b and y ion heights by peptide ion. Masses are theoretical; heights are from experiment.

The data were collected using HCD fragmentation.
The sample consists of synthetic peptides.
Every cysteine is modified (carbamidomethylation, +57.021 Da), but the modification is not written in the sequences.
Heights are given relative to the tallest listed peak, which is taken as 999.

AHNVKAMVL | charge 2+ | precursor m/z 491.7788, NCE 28
132.102	260	y1
209.103	999	b2
231.170	250	y2
323.146	180	b3
362.211	50	y3
376.697	190	b7^2
422.215	270	b4
426.231	430	b8^2
433.248	30	y4
456.260	400	y8^2
550.310	90	b5
561.343	150	y5
621.347	180	b6
660.411	100	y6
752.387	350	b7
774.454	400	y7
851.456	180	b8

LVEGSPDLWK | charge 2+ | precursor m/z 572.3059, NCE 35
147.113	90	y1
213.160	529	b2
329.682	100	y5^2
333.192	410	y2
342.202	30	b3
446.276	210	y3
561.303	70	y4
658.356	430	y5
698.336	20	b7
745.388	110	y6
802.409	480	y7
931.452	999	y8
1030.520	150	y9

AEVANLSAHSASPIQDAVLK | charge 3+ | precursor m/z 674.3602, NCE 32
147.113	120	y1
201.087	999	b2
260.197	210	y2
300.155	230	b3
359.265	50	y3
371.193	30	b4
430.302	120	y4
442.266	100	y8^2
485.235	20	b5
485.782	20	y9^2
526.262	10	b11^2
545.329	70	y5
598.320	20	b6
633.346	140	y12^2
668.865	40	y13^2
673.388	110	y6
674.846	40	b14^2
712.381	110	y14^2
768.923	80	y15^2
786.472	40	y7
825.944	170	y16^2
861.463	320	y17^2
883.525	180	y8
893.448	10	b9
910.997	230	y18^2
970.557	120	y9
975.518	10	y19^2
1041.594	80	y10
1051.517	20	b11
1128.626	150	y11
1138.549	20	b12
1265.685	70	y12
1336.722	30	y13
1423.754	30	y14

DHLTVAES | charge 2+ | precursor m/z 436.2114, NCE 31
106.050	909	y1
253.093	999	b2
366.177	769	b3
467.225	619	b4
566.293	310	b5
619.330	100	y6
637.330	370	b6

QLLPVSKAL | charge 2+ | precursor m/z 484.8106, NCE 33
132.102	140	y1
203.139	100	y2
242.150	529	b2
307.697	659	y6^2
331.234	160	y3
355.234	340	b3
418.266	410	y4
419.263	110	b8^2
517.334	160	y5
614.387	999	y6
727.471	240	y7
837.519	20	b8

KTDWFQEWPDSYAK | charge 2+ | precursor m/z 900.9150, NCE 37
147.113	320	y1
218.150	410	y2
230.150	100	b2
345.177	160	b3
381.213	180	y3
468.245	490	y4
583.272	60	y5
678.325	50	b5
680.325	999	y6
806.383	110	b6
866.404	270	y7
935.426	190	b7
995.447	100	y8
1121.505	100	b8
1123.505	80	y9
1270.574	80	y10

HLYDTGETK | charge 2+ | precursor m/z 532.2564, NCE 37
147.113	270	y1
248.160	639	y2
251.150	999	b2
377.203	50	y3
414.214	90	b3
434.225	160	y4
529.241	140	b4
535.272	470	y5
630.288	40	b5
650.299	170	y6
687.310	120	b6
813.362	480	y7
816.352	140	b7
917.400	20	b8
926.447	250	y8

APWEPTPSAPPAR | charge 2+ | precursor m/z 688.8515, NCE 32
169.097	110	b2
175.119	20	y1
343.209	10	y3
348.195	100	y7^2
355.176	140	b3
398.719	10	y8^2
440.262	110	y4
447.246	30	y9^2
484.219	220	b4
511.299	20	y5
598.331	20	y6
653.333	50	y12^2
682.320	10	b6
695.383	220	y7
796.431	50	y8
893.484	999	y9
1022.527	150	y10
1208.606	120	y11

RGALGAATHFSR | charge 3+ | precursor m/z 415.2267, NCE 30
175.119	70	y1
228.140	30	b5^2
262.151	130	y2
263.658	40	b6^2
273.643	450	y4^2
285.167	70	b3
299.177	20	b7^2
324.167	210	y5^2
349.701	30	b8^2
359.685	70	y6^2
398.251	40	b4
409.219	999	y3
418.230	60	b9^2
423.714	30	y8^2
455.272	320	b5
526.310	420	b6
535.281	30	b11^2
544.286	20	y11^2
546.278	430	y4
597.347	310	b7
647.326	220	y5
698.394	220	b8
718.363	100	y6
789.400	10	y7
846.422	40	y8

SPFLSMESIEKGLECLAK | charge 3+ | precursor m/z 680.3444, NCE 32
147.113	230	y1
185.092	307	b2
332.160	384	b3
445.245	77	b4
491.265	154	y4
624.337	154	y11^2
688.858	77	y12^2
754.378	230	y13^2
790.413	384	y7
797.894	999	y14^2
854.436	692	y15^2
918.508	154	y8
927.971	615	y16^2
1047.550	154	y9
1247.666	77	y11

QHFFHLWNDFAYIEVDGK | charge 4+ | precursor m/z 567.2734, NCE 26
147.113	32	y1
204.134	213	y2
266.125	32	b2
319.161	159	y3
330.682	128	y6^2
409.189	21	b9^3
412.213	128	y7^2
418.230	287	y4
547.272	999	y5
555.767	64	b8^2
613.281	617	b9^2
660.356	786	y6
686.815	457	b10^2
722.333	978	b11^2
803.865	244	b12^2
810.405	32	b6
823.420	446	y7
860.407	11	b13^2
894.457	117	y8
996.484	11	b7

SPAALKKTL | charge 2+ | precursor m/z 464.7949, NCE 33
132.102	90	y1
185.092	529	b2
233.150	210	y2
256.129	380	b3
301.715	20	y5^2
327.166	260	b4
337.234	60	y6^2
348.724	40	b7^2
361.245	250	y3
372.753	160	y7^2
399.248	160	b8^2
421.279	999	y8^2
440.250	110	b5
489.340	280	y4
568.345	50	b6
602.424	230	y5
673.461	380	y6
696.440	100	b7
744.498	480	y7
797.488	40	b8
841.551	40	y8